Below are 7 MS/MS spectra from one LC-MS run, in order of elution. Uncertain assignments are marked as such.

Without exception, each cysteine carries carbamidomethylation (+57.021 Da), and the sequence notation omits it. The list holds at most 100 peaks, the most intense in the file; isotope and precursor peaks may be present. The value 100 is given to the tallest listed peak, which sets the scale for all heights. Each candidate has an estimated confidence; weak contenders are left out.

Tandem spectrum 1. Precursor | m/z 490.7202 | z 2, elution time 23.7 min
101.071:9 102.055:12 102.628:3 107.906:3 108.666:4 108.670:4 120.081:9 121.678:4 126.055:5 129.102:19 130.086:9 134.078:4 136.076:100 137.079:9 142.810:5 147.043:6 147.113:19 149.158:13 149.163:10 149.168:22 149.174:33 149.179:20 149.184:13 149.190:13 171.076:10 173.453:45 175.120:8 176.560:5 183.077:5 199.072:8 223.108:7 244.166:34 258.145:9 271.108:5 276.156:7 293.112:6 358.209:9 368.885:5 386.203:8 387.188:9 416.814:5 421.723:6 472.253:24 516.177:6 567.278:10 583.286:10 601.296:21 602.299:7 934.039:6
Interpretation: ESYENNPK
Reliability: 95%
Close rivals: -
Peaks accounted for:
mz,ion
102.06,a1
129.10,y1-H2O
130.09,y1-NH3
136.08,imm(Y)
137.08,imm(Y) iso1
147.11,y1
199.07,b2-H2O
244.17,y2
293.11,internal YE
358.21,y3
472.25,y4
583.29,y5-H2O
601.30,y5
602.30,y5 iso1

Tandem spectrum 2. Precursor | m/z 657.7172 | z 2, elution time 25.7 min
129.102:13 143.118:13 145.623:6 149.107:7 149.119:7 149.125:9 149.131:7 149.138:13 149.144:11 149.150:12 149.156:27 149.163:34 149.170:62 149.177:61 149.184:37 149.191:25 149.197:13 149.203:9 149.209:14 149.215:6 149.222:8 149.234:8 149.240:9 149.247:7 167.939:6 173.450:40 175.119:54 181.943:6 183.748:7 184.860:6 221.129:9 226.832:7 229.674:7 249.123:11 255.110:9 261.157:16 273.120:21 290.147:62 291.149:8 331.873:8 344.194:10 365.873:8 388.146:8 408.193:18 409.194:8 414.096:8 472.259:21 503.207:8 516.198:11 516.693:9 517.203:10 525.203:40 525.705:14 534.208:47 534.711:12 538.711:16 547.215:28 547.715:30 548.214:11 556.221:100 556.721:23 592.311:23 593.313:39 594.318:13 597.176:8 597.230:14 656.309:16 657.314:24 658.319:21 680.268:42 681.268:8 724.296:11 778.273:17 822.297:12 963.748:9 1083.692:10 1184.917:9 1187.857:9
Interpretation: no confident match

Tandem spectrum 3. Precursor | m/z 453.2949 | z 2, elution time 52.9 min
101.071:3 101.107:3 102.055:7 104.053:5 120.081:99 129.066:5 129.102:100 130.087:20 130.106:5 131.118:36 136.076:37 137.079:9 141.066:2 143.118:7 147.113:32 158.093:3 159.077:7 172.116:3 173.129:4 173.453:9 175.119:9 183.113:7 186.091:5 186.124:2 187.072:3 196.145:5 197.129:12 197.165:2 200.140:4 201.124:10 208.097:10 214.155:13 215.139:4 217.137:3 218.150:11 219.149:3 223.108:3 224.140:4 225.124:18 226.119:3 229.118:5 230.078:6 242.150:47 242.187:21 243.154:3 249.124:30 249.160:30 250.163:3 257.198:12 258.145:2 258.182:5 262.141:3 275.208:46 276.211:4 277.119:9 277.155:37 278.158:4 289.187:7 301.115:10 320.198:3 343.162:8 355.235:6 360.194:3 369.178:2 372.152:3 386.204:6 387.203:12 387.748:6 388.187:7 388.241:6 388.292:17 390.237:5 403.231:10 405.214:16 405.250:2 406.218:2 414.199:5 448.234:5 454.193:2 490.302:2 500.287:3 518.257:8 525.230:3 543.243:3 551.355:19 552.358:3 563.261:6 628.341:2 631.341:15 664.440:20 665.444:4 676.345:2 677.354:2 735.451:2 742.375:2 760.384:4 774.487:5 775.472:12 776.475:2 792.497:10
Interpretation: IQIYIKK
Reliability: 95%
Close rivals: -
Peaks accounted for:
mz,ion
101.07,imm(Q)
101.11,imm(K)
129.10,y1-H2O
130.09,y1-NH3
130.11,y1-H2O iso1
136.08,imm(Y)
137.08,imm(Y) iso1
147.11,y1
214.16,a2
224.14,b2-H2O
225.12,b2-NH3
242.15,b2
243.15,b2 iso1
257.20,y2-H2O
258.18,y2-NH3
275.21,y2
276.21,y2 iso1
355.24,b3
388.24,y6-NH3 2+
388.29,y3
390.24,internal IYI
405.21,internal QIY
405.25,internal YIK
406.22,internal QIY iso1
500.29,b4-H2O
551.36,y4
552.36,y4 iso1
664.44,y5
665.44,y5 iso1
775.47,y6-NH3
776.48,y6-NH3 iso1
792.50,y6

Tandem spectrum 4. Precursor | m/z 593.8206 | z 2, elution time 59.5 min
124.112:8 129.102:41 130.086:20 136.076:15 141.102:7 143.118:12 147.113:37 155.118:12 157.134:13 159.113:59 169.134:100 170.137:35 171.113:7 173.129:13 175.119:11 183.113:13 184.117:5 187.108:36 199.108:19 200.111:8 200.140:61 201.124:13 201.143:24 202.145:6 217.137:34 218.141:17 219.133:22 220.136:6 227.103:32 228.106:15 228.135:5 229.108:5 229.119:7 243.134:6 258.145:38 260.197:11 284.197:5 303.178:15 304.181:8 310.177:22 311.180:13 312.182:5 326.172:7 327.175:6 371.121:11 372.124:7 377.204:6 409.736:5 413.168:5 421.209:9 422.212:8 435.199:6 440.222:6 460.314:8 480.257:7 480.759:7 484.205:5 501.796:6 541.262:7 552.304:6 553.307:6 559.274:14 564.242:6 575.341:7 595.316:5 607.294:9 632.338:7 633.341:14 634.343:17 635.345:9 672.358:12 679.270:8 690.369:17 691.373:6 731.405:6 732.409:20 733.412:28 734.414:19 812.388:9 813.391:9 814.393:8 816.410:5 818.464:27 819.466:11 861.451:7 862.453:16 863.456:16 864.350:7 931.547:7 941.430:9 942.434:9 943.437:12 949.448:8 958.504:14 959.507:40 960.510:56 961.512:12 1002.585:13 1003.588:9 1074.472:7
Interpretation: (pyro)-QKLNITETEK
Reliability: 75%
Close rivals: -
Peaks accounted for:
mz,ion
129.10,y1-H2O
130.09,y1-NH3
147.11,y1
258.15,y2-H2O
377.20,y3
607.29,y5
816.41,y7-H2O

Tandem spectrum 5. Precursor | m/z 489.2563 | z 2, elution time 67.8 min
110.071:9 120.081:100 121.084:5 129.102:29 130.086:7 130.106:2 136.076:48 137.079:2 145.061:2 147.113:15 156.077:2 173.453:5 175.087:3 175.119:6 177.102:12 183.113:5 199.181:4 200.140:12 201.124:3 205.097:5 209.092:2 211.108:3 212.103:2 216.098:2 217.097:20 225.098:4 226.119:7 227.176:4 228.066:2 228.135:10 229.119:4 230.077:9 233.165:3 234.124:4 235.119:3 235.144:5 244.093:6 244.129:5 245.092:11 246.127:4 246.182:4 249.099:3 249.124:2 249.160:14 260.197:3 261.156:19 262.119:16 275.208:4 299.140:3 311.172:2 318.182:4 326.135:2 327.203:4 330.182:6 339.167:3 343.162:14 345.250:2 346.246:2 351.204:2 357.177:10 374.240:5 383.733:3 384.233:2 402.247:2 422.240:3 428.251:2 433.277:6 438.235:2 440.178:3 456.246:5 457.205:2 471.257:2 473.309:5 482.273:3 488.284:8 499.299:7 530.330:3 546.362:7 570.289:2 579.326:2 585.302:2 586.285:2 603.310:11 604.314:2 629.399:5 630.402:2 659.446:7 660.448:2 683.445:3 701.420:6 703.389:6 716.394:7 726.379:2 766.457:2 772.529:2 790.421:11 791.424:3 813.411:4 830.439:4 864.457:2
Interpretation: FNIDNLNK
Reliability: 95%
Close rivals: -
Peaks accounted for:
mz,ion
120.08,imm(F)
121.08,imm(F) iso1
129.10,y1-H2O
130.09,y1-NH3
130.11,y1-H2O iso1
147.11,y1
234.12,a2
244.13,y2-NH3
245.09,b2-NH3
261.16,y2
262.12,b2
343.16,internal NID
374.24,y3
456.25,internal IDNL
457.21,internal NIDN
471.26,y4-NH3
585.30,y5-H2O
586.29,y5-NH3
603.31,y5
604.31,y5 iso1
716.39,y6
813.41,y7-NH3
830.44,y7

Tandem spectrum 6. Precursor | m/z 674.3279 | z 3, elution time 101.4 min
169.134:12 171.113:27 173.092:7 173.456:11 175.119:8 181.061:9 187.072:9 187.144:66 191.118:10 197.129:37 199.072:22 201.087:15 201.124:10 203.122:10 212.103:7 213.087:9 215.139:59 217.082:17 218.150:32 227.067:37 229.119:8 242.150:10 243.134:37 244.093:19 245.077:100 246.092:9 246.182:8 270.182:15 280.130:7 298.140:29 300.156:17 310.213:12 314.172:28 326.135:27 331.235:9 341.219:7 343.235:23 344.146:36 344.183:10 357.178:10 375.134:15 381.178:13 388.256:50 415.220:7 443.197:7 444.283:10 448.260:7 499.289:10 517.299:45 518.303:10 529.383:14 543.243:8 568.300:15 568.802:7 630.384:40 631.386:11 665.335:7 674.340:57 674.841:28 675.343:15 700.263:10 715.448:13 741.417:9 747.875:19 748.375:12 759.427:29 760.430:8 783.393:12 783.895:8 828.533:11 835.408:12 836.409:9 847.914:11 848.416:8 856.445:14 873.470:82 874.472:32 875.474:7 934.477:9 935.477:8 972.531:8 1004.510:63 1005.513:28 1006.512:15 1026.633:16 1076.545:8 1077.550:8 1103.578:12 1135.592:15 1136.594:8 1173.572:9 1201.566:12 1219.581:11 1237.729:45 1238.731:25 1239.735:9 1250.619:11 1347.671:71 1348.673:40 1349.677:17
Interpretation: not identified
A peptide near this m/z would explain some peaks: ITLEAFPDYWRGETPVK (3+, m/z 674.68): b2 215.14, y2 246.18, y3 343.24, y4 444.28, y8 972.53, y9 1135.59, y10 1250.62, y11 1347.67

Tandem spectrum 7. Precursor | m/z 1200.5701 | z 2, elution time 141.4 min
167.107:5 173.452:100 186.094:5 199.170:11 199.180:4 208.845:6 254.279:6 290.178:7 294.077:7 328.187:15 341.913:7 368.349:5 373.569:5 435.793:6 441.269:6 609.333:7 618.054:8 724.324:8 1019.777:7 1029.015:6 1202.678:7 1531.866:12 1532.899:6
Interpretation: not identified

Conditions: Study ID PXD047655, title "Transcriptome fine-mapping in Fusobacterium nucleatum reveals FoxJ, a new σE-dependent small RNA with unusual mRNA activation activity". The sample analysed here came from Fusobacterium nucleatum subsp. nucleatum ATCC 23726. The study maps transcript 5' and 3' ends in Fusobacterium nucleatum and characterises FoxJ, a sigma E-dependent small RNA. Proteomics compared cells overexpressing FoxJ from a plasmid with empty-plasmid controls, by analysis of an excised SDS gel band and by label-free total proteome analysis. Recorded for this sample: strain: ATCC 23726; material: cells; genome: NZ_CP028109.1. Digest: trypsin. Instrument = Orbitrap Fusion; fragmentation = HCD.